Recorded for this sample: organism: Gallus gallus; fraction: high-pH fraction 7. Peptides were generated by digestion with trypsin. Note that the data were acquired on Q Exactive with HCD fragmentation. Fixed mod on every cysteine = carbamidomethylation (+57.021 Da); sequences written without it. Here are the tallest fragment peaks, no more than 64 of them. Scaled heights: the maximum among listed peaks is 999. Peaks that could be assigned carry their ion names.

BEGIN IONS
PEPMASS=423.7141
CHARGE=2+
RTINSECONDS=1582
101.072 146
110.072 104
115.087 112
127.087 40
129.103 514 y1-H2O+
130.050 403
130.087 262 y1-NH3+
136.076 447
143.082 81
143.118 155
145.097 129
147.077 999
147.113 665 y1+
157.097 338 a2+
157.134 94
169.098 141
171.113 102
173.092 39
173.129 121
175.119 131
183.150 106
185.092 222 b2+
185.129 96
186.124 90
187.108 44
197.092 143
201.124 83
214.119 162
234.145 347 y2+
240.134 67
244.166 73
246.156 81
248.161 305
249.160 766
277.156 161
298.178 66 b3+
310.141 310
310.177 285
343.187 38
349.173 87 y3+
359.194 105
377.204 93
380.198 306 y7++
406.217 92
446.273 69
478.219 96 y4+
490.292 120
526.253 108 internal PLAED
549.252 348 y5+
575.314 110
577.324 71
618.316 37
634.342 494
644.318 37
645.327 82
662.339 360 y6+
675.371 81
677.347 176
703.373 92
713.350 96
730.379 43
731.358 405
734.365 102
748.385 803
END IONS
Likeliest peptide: SPLAEDSK
Assignment confidence: firm, 99%
Mods: none
Elemental formula: C35H59N9O15
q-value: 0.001
Protein match: La ribonucleoprotein 6, translational regulator (LARP6, A0A8V0ZVH9)
Organism: Gallus gallus
Order taken from the database: none